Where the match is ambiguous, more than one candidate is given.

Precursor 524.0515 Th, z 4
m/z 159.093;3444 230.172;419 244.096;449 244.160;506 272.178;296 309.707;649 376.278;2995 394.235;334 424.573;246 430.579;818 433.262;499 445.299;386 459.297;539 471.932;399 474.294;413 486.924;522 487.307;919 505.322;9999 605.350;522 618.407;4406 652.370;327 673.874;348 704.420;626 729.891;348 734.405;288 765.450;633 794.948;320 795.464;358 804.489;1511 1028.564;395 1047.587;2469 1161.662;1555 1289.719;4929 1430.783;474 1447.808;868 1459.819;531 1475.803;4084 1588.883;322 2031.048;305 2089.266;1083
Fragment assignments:
376.278,y1 +K[+229.1629]
505.322,y2 +E
618.407,y3 +L
309.707,y3++
804.489,y4 +W
445.299,b2 +SK[+229.1629]
459.297,b4++ +DK[+229.1629]
1161.662,b6 +ED
1289.719,b7 +Q
430.579,b7+++
1475.803,b8 +W
1588.883,b9 +L
794.948,b9++
487.307,y2-H2O
244.160,y2-H2O++
394.235,y4-NH3++
729.891,b8-NH3++
1447.808,a8
244.096,internal-DQ
159.093,immonium W
230.172,tag ion
Likeliest peptide: SK[+229.1629]DK[+229.1629]EDQWLEK[+229.1629]
Confidence: firm, 99%
Modified residues: a TMT 6/10/11-plex tag on K2, a TMT 6/10/11-plex tag on K4 and a TMT 6/10/11-plex tag on K11
Error: -0.2 ppm
Explained intensity: 79%
Backbone bonds with an ion: 7 of 10
Source protein: Neural cell adhesion molecule 2 (Ncam2, O35136)

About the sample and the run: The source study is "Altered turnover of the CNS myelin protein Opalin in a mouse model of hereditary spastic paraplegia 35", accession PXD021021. The sample comes from Mus musculus. Myelin purified from brain by sucrose gradient; acetone precipitation, DTT reduction, acrylamide alkylation, trypsin digestion, TMTsixplex labelling, OFFGEL fractionation (12 fractions), StageTip desalting; Easy-nLC C18 60 min gradient, Orbitrap Velos HCD top10. Conditions of this sample: material: brain myelin; mixed conditions: wild type and FA2H knockout at 6, 13 and 17 months. Peptides were produced with trypsin as the protease. The peptides were measured on LTQ Orbitrap Velos. Multiply charged fragments may be listed at their singly charged m/z, since the data were charge-deconvoluted.